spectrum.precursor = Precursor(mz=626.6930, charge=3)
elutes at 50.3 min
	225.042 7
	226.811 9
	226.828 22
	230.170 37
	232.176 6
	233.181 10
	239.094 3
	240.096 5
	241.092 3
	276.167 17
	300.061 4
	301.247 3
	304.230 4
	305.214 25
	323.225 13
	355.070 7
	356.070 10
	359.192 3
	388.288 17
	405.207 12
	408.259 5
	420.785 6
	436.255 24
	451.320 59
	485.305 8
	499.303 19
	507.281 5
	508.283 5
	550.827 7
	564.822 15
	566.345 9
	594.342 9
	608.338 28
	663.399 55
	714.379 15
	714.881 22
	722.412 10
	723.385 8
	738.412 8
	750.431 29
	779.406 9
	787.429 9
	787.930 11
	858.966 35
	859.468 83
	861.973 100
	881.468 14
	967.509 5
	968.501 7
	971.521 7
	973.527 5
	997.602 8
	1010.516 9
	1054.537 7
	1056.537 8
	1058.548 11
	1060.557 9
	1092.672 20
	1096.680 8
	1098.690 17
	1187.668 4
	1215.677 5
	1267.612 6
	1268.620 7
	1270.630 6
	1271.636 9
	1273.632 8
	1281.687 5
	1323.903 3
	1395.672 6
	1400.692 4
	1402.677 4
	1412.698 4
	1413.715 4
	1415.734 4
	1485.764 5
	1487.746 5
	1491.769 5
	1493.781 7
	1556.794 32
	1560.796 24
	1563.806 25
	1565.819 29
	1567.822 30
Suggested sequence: [+304.2071]-MK[+304.2071]EMSPDK[+304.2071]
Certainty: 0.99
Mods: a TMTpro tag on the N-terminus, a TMTpro tag on K2 and a TMTpro tag on K8
Calculated mass: 1877.0572 Da
Precursor error: -0.0 ppm
Intensity explained: 29%
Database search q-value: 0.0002
Source protein: RNA signal recognition particle (ybaA, Q6MH99)
Protein's organism: Bdellovibrio bacteriovorus
Measured neutral mass: 1877.057 Da
Residues the ladder does not order: none
Fragment matches: 451.320 [y1] | 566.345 [y2] | 663.399 [y3] | 750.431 [y4] | 881.468 [y5] | 1010.516 [y6] | 436.255 [b1] | 997.602 [b3] | 499.303 [b3 2+] | 564.822 [b4 2+] | 1215.677 [b5] | 608.338 [b5 2+] | 714.379 [b7 2+] | 408.259 [a1] | 305.214 [cleaved tag] | 714.881 [b7 2+ isotope]

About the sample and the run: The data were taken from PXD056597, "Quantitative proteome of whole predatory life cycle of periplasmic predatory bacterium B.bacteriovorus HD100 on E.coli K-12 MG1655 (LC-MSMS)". Sample species: Bdellovibrio bacteriovorus HD100. Experimental condition: strain: HD100 and K-12 MG1655; material: cell pellet; genotype: wild type; medium: Ca/HEPES buffer. Enzymatic digestion was performed using trypsin. For these measurements the instrument was Orbitrap Fusion Lumos.